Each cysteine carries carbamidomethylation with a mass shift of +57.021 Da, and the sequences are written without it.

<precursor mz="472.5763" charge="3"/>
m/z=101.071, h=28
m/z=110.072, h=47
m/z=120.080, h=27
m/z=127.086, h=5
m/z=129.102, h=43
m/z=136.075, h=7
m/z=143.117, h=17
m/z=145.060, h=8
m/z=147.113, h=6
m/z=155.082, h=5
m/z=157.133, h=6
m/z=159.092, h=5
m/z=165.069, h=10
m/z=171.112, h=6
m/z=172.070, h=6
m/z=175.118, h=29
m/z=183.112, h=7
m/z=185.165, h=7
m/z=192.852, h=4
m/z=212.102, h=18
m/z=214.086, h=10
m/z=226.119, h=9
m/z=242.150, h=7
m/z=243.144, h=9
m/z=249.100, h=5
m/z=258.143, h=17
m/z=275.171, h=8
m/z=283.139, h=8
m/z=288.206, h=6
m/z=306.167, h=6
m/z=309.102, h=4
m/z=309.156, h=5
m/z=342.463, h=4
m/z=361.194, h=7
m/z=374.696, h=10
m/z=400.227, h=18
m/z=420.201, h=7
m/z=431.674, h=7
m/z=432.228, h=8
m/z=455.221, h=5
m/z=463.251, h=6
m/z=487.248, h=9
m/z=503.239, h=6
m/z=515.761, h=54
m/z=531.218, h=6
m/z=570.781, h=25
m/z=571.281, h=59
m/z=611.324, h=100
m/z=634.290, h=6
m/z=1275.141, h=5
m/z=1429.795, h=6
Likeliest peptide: SGIQGPQHPNPGAR
Est. probability: 0.99
Formula: C59H94N22O19
Monoisotopic mass: 1414.7066 Da
Matched intensity: 63%
Bonds covered: 8 of 13
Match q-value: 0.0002
Neutral mass: 1414.707 Da
Residues the ladder does not order: S1-G2, P6-Q7, P9-N10, P11-A13
Fragment ions:
m/z=101.071, h=28, assignment=imm Q
m/z=110.072, h=47, assignment=imm H
m/z=120.080, h=27, assignment=n/a
m/z=127.086, h=5, assignment=int. GP-CO
m/z=129.102, h=43, assignment=n/a
m/z=136.075, h=7, assignment=n/a
m/z=143.117, h=17, assignment=int. GI-CO
m/z=145.060, h=8, assignment=b2
m/z=147.113, h=6, assignment=n/a
m/z=155.082, h=5, assignment=int. GP
m/z=157.133, h=6, assignment=n/a
m/z=159.092, h=5, assignment=n/a
m/z=165.069, h=10, assignment=n/a
m/z=171.112, h=6, assignment=int. GI
m/z=172.070, h=6, assignment=n/a
m/z=175.118, h=29, assignment=y1
m/z=183.112, h=7, assignment=n/a
m/z=185.165, h=7, assignment=n/a
m/z=192.852, h=4, assignment=n/a
m/z=212.102, h=18, assignment=int. PN
m/z=214.086, h=10, assignment=n/a
m/z=226.119, h=9, assignment=int. PQ
m/z=242.150, h=7, assignment=int. IQ
m/z=243.144, h=9, assignment=n/a
m/z=249.100, h=5, assignment=n/a
m/z=258.143, h=17, assignment=b3
m/z=275.171, h=8, assignment=n/a
m/z=283.139, h=8, assignment=int. QGP
m/z=288.206, h=6, assignment=n/a
m/z=306.167, h=6, assignment=y6(2+)
m/z=309.102, h=4, assignment=n/a
m/z=309.156, h=5, assignment=int. PNP
m/z=342.463, h=4, assignment=n/a
m/z=361.194, h=7, assignment=n/a
m/z=374.696, h=10, assignment=y7(2+)
m/z=400.227, h=18, assignment=y4
m/z=420.201, h=7, assignment=n/a
m/z=431.674, h=7, assignment=n/a
m/z=432.228, h=8, assignment=n/a
m/z=455.221, h=5, assignment=n/a
m/z=463.251, h=6, assignment=n/a
m/z=487.248, h=9, assignment=y9(2+)
m/z=503.239, h=6, assignment=n/a
m/z=515.761, h=54, assignment=y10(2+)
m/z=531.218, h=6, assignment=n/a
m/z=570.781, h=25, assignment=n/a
m/z=571.281, h=59, assignment=y11-NH3(2+)
m/z=611.324, h=100, assignment=y6
m/z=634.290, h=6, assignment=n/a
m/z=1275.141, h=5, assignment=n/a
m/z=1429.795, h=6, assignment=n/a

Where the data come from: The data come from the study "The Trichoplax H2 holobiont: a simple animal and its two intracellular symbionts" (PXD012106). The material is from Trichoplax sp. H2. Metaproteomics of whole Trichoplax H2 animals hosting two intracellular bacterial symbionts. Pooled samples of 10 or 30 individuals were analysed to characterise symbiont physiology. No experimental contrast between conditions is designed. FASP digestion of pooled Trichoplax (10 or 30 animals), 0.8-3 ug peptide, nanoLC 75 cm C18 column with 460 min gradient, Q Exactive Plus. Conditions of this sample: material: whole animals. The enzyme used for digestion was trypsin. For these spectra the fragmentation method was HCD.